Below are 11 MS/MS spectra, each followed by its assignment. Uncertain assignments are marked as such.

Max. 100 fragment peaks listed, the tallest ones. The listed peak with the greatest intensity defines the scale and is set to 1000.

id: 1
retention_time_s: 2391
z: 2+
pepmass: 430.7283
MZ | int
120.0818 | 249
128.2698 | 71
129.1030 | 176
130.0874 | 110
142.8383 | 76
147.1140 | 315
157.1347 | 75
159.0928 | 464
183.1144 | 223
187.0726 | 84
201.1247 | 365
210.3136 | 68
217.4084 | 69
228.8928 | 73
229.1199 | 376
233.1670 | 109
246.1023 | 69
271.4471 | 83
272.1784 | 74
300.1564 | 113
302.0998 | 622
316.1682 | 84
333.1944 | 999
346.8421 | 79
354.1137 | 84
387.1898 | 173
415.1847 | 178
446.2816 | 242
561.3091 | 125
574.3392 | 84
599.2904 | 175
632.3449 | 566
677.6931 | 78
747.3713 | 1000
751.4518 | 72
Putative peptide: LDADIWK [99%]
Calculated monoisotopic mass: 859.4440 Da | Mass error: -2.2 ppm | Matched intensity: 77% | Peptide ends: one end was not made by the enzyme
Labelled peaks: y1-H2O (129.1030), y1-NH3 (130.0874), y1 (147.1140), W immonium (159.0928), int(DA) (187.0726), a2 (201.1247), b2 (229.1199), b3 (300.1564), int(DAD) (302.0998), y2-NH3 (316.1682), y2 (333.1944), a4 (387.1898), b4 (415.1847), y3 (446.2816), y4 (561.3091), y5 (632.3449), y6 (747.3713)

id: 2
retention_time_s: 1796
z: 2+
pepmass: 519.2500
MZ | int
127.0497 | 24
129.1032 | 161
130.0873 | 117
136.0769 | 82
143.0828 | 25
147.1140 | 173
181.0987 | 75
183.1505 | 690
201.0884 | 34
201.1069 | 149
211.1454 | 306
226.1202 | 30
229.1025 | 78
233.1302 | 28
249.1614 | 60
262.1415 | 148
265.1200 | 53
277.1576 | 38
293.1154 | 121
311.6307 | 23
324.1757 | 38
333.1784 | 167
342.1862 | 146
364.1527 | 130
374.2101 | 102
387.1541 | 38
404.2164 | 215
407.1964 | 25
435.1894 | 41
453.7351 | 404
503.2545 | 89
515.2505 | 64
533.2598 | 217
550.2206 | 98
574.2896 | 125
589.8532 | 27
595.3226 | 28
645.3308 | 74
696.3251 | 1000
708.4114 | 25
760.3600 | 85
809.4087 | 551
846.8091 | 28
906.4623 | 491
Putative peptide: MPIYEAADK [99%]
Calculated monoisotopic mass: 1036.4899 Da | Mass error: -4.3 ppm | Matched intensity: 93% | Peptide ends: one end was not made by the enzyme
Labelled peaks: y1-H2O (129.1032), y1-NH3 (130.0873), Y immonium (136.0769), int(AA) (143.0828), y1 (147.1140), int(PI-CO) (183.1505), int(EA) (201.0884), a2 (201.1069), int(PI) (211.1454), b2 (229.1025), int(IY-CO) (249.1614), y2 (262.1415), int(YE-CO) (265.1200), int(IY) (277.1576), int(YE) (293.1154), b3-H2O (324.1757), y3 (333.1784), b3 (342.1862), int(YEA) (364.1527), int(PIY) (374.2101), int(EAAD) (387.1541), y4 (404.2164), int(YEAA) (435.1894), y8^2+ (453.7351), int(PIYE) (503.2545), y5-H2O (515.2505), y5 (533.2598), int(PIYEA) (574.2896), int(PIYEAA) (645.3308), y6 (696.3251), y7 (809.4087), y8 (906.4623)

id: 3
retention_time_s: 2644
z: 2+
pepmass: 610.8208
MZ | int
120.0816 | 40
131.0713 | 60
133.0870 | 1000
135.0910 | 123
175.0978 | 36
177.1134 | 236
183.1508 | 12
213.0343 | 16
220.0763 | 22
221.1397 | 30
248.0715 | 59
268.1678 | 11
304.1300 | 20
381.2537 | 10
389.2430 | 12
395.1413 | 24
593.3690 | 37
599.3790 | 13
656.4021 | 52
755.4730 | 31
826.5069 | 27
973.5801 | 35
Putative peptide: SC(+57.02)FAVGPIIEK [99%]
Calculated monoisotopic mass: 1219.6271 Da | Mass error: -0.0 ppm | Matched intensity: 17% | Peptide ends: one end was not made by the enzyme
Labelled peaks: F immonium (120.0816), a2 (220.0763), b2 (248.0715), y3 (389.2430), b3 (395.1413), y5 (599.3790), y6 (656.4021), y7 (755.4730), y8 (826.5069), y9 (973.5801)

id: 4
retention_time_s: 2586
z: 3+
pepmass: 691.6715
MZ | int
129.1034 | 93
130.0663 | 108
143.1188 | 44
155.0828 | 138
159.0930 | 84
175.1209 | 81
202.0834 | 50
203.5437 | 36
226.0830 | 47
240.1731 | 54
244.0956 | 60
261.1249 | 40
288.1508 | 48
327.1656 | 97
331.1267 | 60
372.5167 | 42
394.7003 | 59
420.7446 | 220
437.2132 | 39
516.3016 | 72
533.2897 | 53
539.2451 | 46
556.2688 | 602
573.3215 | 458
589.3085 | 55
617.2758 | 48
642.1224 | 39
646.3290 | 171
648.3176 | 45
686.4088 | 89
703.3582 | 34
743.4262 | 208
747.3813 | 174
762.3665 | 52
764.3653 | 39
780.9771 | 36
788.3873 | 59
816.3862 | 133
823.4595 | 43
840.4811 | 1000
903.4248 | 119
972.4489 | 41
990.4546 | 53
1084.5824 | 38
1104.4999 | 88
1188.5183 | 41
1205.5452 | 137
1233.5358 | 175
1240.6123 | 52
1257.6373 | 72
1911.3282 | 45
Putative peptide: RMPGNPYSSNEPGIGPLMR [99%]
Calculated monoisotopic mass: 2071.9932 Da | Mass error: -0.2 ppm | Matched intensity: 76% | Peptide ends: one end was not made by the enzyme
Labelled peaks: int(PG) (155.0828), y1 (175.1209), int(SN) (202.0834), int(NE-H2O) (226.0830), int(NE) (244.0956), int(PY) (261.1249), b2 (288.1508), b6^2+ (327.1656), int(SNE) (331.1267), y8^2+ (420.7446), y4 (516.3016), y10-H2O^2+ (533.2897), b5-NH3 (539.2451), b5 (556.2688), y5 (573.3215), b11^2+ (617.2758), y6 (686.4088), y7 (743.4262), b7 (816.3862), y8-NH3 (823.4595), y8 (840.4811), b8 (903.4248), b9-H2O (972.4489), b9 (990.4546), b10 (1104.4999), a11 (1205.5452), b11 (1233.5358), y12-NH3 (1240.6123), y12 (1257.6373)

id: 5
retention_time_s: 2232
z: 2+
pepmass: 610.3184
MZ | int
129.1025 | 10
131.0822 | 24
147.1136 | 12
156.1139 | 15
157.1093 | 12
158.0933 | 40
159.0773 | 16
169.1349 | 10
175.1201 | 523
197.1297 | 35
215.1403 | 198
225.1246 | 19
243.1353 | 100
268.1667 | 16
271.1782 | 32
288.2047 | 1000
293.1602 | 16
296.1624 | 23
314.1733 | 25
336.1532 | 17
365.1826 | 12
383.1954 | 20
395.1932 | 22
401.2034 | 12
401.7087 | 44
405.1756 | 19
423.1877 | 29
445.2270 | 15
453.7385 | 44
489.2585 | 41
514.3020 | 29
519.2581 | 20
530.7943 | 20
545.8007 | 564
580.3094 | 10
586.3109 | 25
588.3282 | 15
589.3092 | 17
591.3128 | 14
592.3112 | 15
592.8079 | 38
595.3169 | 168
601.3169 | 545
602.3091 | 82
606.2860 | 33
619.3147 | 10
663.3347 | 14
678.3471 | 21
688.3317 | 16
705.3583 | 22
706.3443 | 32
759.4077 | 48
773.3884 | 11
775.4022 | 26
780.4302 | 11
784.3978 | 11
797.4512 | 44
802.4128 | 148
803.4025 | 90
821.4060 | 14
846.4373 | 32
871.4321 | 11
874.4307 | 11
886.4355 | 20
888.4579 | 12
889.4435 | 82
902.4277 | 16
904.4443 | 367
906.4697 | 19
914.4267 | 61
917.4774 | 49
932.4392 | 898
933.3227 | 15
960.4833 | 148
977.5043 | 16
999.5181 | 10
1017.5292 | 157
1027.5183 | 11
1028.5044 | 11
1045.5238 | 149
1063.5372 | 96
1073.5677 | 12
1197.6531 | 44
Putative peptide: not identified

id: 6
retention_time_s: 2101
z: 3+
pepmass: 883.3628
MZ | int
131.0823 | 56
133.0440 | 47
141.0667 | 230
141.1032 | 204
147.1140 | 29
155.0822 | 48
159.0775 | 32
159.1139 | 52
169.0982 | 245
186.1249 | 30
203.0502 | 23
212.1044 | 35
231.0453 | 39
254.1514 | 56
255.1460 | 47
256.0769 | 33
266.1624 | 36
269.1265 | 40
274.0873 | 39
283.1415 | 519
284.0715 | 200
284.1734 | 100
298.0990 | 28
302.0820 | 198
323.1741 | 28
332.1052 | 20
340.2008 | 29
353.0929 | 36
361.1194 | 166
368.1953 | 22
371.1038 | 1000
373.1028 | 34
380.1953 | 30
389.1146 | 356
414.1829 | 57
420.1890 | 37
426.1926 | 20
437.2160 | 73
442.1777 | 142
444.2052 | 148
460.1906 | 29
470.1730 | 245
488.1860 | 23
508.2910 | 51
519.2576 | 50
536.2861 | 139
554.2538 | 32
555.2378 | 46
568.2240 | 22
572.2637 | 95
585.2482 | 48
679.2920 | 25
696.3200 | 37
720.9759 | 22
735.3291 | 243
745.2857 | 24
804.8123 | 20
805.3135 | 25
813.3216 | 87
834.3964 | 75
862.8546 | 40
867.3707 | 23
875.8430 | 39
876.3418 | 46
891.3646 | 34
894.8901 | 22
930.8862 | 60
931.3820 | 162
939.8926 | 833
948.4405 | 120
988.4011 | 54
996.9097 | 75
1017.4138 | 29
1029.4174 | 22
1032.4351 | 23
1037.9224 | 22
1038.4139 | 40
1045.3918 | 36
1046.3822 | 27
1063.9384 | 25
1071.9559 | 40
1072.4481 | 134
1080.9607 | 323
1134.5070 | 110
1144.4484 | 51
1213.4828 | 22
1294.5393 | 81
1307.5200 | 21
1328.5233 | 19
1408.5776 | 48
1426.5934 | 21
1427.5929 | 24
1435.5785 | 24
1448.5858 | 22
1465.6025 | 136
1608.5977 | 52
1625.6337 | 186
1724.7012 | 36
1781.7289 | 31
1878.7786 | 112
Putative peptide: C(+39.99)SASVPANPGVC(+57.02)GNC(+57.02)GENVYQC(+57.02)HK [75%]
Labelled peaks: int(SA-CO) (131.0823), C(cam) immonium (133.0440), int(SA-H2O) (141.0667), int(PA-CO) (141.1032), y1 (147.1140), int(PG) (155.0822), int(SA) (159.0775), int(PA) (169.0982), a2 (203.0502), int(NP) (212.1044), b2 (231.0453), int(PGV) (254.1514), y2-H2O (266.1624), int(NPG) (269.1265), a3 (274.0873), int(PAN) (283.1415), b3-H2O (284.0715), y2 (284.1734), int(C(+57.02)H) (298.0990), b3 (302.0820), int(C(+57.02)GN) (332.1052), a4 (361.1194), int(NPGV) (368.1953), b4-H2O (371.1038), int(PANP) (380.1953), b4 (389.1146), int(PGVC(+57.02)) (414.1829), y3-H2O (426.1926), int(PANPG) (437.2160), y3 (444.2052), a5 (460.1906), b5-H2O (470.1730), b5 (488.1860), int(PANPGV) (536.2861), y4-H2O (554.2538), y4-NH3 (555.2378), y4 (572.2637), int(PGVC(+57.02)GN) (585.2482), y5 (735.3291), y13-NH3^2+ (804.8123), y13-NH3^2+ M+1 (805.3135), y13^2+ (813.3216), y6 (834.3964), y14^2+ (862.8546), b9 (867.3707), y15^2+ (891.3646), y16-H2O^2+ (930.8862), y16-NH3^2+ (931.3820), y16^2+ (939.8926), y7 (948.4405), y17-NH3^2+ (988.4011), y17^2+ (996.9097), y18^2+ (1032.4351), y19-H2O^2+ (1071.9559), y19-NH3^2+ (1072.4481), y19^2+ (1080.9607), y9 (1134.5070), y10 (1294.5393), y11 (1408.5776), y12-NH3 (1448.5858), y12 (1465.6025), y13-NH3 (1608.5977), y13 (1625.6337), y14 (1724.7012), y15 (1781.7289), y16 (1878.7786)

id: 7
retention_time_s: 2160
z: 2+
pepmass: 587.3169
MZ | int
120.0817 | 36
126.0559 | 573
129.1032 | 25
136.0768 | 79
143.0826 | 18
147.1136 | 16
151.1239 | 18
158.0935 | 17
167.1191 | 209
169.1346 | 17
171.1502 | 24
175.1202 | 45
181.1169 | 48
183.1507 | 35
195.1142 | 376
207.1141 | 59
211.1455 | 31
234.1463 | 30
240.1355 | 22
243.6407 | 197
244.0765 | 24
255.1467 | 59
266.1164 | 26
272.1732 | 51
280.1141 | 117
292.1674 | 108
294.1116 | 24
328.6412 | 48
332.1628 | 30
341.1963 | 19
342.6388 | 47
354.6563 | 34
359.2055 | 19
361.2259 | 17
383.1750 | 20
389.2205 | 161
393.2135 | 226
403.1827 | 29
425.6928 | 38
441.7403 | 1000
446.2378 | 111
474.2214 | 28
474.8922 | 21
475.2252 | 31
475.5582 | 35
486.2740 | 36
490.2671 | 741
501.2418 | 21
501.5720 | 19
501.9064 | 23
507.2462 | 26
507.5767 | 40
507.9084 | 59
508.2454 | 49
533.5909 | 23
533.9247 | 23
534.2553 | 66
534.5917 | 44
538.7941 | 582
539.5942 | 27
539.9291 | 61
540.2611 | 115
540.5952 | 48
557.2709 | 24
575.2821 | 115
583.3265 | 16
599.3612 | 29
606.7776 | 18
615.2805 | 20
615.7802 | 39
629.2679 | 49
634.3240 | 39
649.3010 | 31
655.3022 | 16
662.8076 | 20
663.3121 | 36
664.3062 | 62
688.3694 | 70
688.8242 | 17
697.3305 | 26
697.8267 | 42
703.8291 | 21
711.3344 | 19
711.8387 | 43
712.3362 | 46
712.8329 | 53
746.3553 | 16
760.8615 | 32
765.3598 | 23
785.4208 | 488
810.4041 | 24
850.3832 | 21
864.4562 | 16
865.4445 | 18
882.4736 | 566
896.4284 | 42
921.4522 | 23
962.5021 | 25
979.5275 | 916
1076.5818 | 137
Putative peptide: PPPPPLESSPR [99%]
Calculated monoisotopic mass: 1172.6190 Da | Mass error: +0.2 ppm | Matched intensity: 66% | Peptide ends: one end was not made by the enzyme
Labelled peaks: y1-NH3 (158.0935), a2 (167.1191), y1 (175.1202), int(PL-CO) (183.1507), b2 (195.1142), int(PL) (211.1455), y2-NH3 (255.1467), y2 (272.1732), b3 (292.1674), y3-H2O (341.1963), y3 (359.2055), a4 (361.2259), b4 (389.2205), y7^2+ (393.2135), y8^2+ (441.7403), y4 (446.2378), b5 (486.2740), y9^2+ (490.2671), y10^2+ (538.7941), y5-H2O (557.2709), y5 (575.2821), b6 (599.3612), y6 (688.3694), y7 (785.4208), y8-H2O (864.4562), y8-NH3 (865.4445), y8 (882.4736), y9-NH3 (962.5021), y9 (979.5275), y10 (1076.5818)

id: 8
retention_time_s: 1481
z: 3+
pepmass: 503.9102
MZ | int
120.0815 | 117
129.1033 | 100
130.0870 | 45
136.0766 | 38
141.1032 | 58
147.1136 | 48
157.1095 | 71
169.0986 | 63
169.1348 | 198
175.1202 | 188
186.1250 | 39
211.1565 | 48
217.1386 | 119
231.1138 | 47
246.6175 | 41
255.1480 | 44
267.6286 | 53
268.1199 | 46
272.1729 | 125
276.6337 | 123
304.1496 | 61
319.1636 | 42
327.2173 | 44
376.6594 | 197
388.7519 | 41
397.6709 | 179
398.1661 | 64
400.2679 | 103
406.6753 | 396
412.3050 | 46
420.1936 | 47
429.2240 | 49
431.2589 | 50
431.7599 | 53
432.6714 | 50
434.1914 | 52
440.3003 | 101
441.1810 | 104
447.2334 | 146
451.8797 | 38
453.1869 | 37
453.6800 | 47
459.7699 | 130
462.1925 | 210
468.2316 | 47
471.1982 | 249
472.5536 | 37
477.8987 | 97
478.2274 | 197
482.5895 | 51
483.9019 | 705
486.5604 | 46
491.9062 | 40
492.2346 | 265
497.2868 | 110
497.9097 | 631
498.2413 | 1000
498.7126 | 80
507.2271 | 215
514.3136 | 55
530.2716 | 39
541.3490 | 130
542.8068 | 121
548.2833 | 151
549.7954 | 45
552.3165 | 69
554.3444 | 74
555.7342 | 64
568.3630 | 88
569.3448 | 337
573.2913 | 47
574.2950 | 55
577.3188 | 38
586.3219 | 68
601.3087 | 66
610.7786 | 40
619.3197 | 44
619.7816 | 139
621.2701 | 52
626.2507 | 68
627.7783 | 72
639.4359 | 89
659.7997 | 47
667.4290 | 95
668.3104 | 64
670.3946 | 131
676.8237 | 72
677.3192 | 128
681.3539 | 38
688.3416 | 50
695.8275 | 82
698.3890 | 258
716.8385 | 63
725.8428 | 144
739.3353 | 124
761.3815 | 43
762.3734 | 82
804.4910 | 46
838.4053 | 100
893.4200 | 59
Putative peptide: RVALEEMENKPR + a calcium ion in place of two protons (+37.947 Da) (site open) [90%]
Labelled peaks: b2-NH3^2+ (120.0815), y1-H2O (157.1095), y1 (175.1202), y2-NH3 (255.1480), y2 (272.1729), b3 (327.2173), y6-H2O^2+ (397.6709), y6-NH3^2+ (398.1661), y3 (400.2679), y6^2+ (406.6753), a4 (412.3050), b4 (440.3003), y11^3+ (451.8797), y7-H2O^2+ (462.1925), y7^2+ (471.1982), y4-NH3 (497.2868), parent-H2O^3+ (497.9097), parent-NH3^3+ (498.2413), b8^2+ (498.7126), y4 (514.3136), a5 (541.3490), b5-NH3 (552.3165), b9^2+ (555.7342), b5 (569.3448), b10-H2O^2+ (610.7786), b10^2+ (619.7816), y10^2+ (627.7783), b11-NH3^2+ (659.7997), b11^2+ (668.3104), a6 (670.3946), y11^2+ (677.3192), b6-NH3 (681.3539), b6 (698.3890)

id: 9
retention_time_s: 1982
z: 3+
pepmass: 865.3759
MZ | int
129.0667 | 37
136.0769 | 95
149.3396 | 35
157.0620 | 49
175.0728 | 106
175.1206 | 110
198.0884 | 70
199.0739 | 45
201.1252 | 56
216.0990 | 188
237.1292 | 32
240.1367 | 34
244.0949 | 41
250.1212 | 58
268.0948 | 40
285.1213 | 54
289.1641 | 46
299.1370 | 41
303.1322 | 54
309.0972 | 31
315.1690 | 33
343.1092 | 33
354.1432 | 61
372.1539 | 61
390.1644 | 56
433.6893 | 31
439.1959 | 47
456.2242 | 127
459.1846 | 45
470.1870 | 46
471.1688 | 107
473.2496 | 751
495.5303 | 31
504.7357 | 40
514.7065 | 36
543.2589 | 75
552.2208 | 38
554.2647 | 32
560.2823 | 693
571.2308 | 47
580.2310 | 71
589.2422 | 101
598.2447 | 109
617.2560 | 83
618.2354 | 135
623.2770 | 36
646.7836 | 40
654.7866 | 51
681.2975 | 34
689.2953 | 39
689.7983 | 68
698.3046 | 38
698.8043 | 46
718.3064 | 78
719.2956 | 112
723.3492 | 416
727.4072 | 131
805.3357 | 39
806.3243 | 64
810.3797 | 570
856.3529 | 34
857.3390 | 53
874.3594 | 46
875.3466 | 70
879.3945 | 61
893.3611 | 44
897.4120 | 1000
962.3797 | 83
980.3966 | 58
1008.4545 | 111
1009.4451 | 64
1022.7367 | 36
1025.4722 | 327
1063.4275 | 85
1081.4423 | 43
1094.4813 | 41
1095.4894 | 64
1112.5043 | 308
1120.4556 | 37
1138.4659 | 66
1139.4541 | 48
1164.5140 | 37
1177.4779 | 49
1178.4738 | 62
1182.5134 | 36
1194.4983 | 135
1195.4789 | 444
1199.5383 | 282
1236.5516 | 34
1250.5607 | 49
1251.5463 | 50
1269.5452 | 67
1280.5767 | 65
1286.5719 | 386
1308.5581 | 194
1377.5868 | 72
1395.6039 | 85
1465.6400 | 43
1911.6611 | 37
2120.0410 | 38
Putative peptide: SN(+0.98)MHFTSSSTGGLSSSQSSYSPSNR [90%]
Calculated monoisotopic mass: 2593.0987 Da | Mass error: +2.8 ppm | Matched intensity: 80%
Labelled peaks: Y immonium (136.0769), a2 (175.0728), y1 (175.1206), int(SQ-H2O) (198.0884), int(LS) (201.1252), int(SQ) (216.0990), y4^2+ (237.1292), int(SSQ-H2O) (285.1213), y2 (289.1641), int(PSN) (299.1370), int(SSQ) (303.1322), int(GGLS) (315.1690), int(SSSQ) (390.1644), y4-NH3 (456.2242), b4 (471.1688), y4 (473.2496), y9-NH3^2+ (504.7357), y5-NH3 (543.2589), y5 (560.2823), b12-H2O^2+ (589.2422), b12^2+ (598.2447), b5 (618.2354), b13^2+ (654.7866), b14-H2O^2+ (689.2953), b14-NH3^2+ (689.7983), b14^2+ (698.3046), b14^2+ M+1 (698.8043), b6 (719.2956), y6 (723.3492), b7 (806.3243), y7 (810.3797), b8-H2O (875.3466), y8-H2O (879.3945), b8 (893.3611), y8 (897.4120), b9-H2O (962.3797), b9 (980.3966), y9-NH3 (1008.4545), y9 (1025.4722), b10-H2O (1063.4275), b10 (1081.4423), y10-H2O (1094.4813), y10-NH3 (1095.4894), y10 (1112.5043), b11-H2O (1120.4556), b11 (1138.4659), b12-H2O (1177.4779), b12-H2O M+1 (1178.4738), y11-NH3 (1182.5134), b12 (1195.4789), y11 (1199.5383), y12-NH3 (1269.5452), a13 (1280.5767), y12 (1286.5719), b13 (1308.5581), b14-H2O (1377.5868), b14 (1395.6039)

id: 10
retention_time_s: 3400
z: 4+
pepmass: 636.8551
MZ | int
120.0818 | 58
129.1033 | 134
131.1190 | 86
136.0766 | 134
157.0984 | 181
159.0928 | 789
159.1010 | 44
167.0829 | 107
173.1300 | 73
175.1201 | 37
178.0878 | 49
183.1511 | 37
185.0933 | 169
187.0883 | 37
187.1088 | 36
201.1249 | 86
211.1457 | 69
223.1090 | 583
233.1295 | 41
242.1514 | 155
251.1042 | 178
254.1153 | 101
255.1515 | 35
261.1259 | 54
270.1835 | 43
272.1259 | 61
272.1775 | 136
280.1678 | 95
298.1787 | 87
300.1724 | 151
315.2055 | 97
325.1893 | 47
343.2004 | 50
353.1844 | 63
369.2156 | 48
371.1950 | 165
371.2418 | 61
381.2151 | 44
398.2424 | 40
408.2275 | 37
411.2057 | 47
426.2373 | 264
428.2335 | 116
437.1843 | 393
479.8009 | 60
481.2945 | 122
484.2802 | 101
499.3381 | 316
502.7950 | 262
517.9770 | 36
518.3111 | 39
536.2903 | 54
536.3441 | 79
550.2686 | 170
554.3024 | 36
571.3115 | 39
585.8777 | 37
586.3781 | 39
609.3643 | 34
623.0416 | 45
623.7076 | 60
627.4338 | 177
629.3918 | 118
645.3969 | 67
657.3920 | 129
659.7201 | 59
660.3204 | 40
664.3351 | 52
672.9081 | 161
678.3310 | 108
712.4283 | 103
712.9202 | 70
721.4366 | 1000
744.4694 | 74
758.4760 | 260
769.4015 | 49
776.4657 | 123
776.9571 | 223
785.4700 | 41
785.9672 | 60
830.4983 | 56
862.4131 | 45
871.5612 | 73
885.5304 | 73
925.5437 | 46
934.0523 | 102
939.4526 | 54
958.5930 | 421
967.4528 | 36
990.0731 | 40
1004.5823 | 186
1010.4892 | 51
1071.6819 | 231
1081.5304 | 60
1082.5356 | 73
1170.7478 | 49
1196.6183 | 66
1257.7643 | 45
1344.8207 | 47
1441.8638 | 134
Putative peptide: SYWLQPSLQPSSVISIMKPVRK [99%]
Calculated monoisotopic mass: 2543.3934 Da | Mass error: -0.8 ppm | Matched intensity: 76% | Peptide ends: one end was not made by the enzyme
Labelled peaks: y1-H2O (129.1033), Y immonium (136.0766), int(PS-CO) (157.0984), W immonium (159.0928), int(PS-H2O) (167.0829), int(SL-CO) (173.1300), int(PS) (185.0933), int(SV) (187.1088), int(SL) (201.1249), a2 (223.1090), int(LQ) (242.1514), b2 (251.1042), int(PSS-H2O) (254.1153), int(PSS) (272.1259), int(WL-CO) (272.1775), int(PSL-H2O) (280.1678), int(PSL) (298.1787), int(WL) (300.1724), int(PSSV) (371.1950), int(LQPS) (426.2373), int(WLQ) (428.2335), b3 (437.1843), y8^2+ (479.8009), y13^3+ (481.2945), int(PSSVI) (484.2802), y4 (499.3381), y9^2+ (536.3441), b4 (550.2686), int(PSSVIS) (571.3115), y10^2+ (585.8777), y10^2+ M+1 (586.3781), y17^3+ (623.0416), y5 (627.4338), y11^2+ (629.3918), b5-H2O (660.3204), y12^2+ (672.9081), b5 (678.3310), y13-H2O^2+ (712.4283), y13-NH3^2+ (712.9202), y13^2+ (721.4366), y6 (758.4760), y14-H2O^2+ (776.4657), y14-NH3^2+ (776.9571), y14^2+ (785.4700), y14^2+ M+1 (785.9672), b7 (862.4131), y7 (871.5612), y16^2+ (885.5304), y17-NH3^2+ (925.5437), y17^2+ (934.0523), y8 (958.5930), y9 (1071.6819), y10 (1170.7478), y12 (1344.8207), y13 (1441.8638)

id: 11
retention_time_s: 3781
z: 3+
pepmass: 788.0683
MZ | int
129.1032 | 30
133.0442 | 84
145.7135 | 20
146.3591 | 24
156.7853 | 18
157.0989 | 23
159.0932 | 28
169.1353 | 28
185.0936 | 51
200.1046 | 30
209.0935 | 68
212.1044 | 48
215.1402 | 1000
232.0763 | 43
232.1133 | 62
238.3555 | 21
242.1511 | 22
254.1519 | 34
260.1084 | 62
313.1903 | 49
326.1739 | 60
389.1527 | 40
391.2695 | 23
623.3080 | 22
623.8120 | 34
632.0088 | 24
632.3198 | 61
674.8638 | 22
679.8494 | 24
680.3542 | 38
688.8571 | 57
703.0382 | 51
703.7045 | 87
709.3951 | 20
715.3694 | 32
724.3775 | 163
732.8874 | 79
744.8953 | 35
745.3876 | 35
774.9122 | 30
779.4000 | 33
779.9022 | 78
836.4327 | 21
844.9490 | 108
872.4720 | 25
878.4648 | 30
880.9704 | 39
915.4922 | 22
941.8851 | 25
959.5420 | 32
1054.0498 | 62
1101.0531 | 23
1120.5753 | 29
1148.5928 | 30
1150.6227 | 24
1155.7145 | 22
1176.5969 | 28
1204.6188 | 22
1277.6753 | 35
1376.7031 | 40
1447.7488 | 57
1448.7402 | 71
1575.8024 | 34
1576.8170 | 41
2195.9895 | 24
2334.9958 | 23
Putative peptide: SPNPSLLHLC(+57.02)GSLAQLAC(+57.02)VEPV [90%]
Calculated monoisotopic mass: 2361.1821 Da | Mass error: +0.4 ppm | Matched intensity: 71% | Peptide ends: one end was not made by the enzyme
Labelled peaks: C(cam) immonium (133.0442), a2 (157.0989), b2 (185.0936), int(AQ) (200.1046), int(PN) (212.1044), y2 (215.1402), int(AC(+57.02)) (232.0763), int(C(+57.02)V-CO) (232.1133), int(QL) (242.1511), int(C(+57.02)V) (260.1084), int(LAQ) (313.1903), y3-H2O (326.1739), int(C(+57.02)VE) (389.1527), b12-H2O^2+ (623.3080), b12-NH3^2+ (623.8120), b12^2+ (632.3198), b13-H2O^2+ (679.8494), b13-NH3^2+ (680.3542), b13^2+ (688.8571), b7 (709.3951), b14-H2O^2+ (715.3694), b14^2+ (724.3775), b15-H2O^2+ (779.4000), b15-NH3^2+ (779.9022), b16-NH3^2+ (836.4327), b16^2+ (844.9490), b9 (959.5420), a11 (1148.5928), b11 (1176.5969), b13 (1376.7031), b14 (1447.7488), b14 M+1 (1448.7402), b15 (1575.8024), b15 M+1 (1576.8170)

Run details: Digestion of the proteins employed trypsin. MS instrument: Orbitrap Exploris 480 | fragmentation: HCD.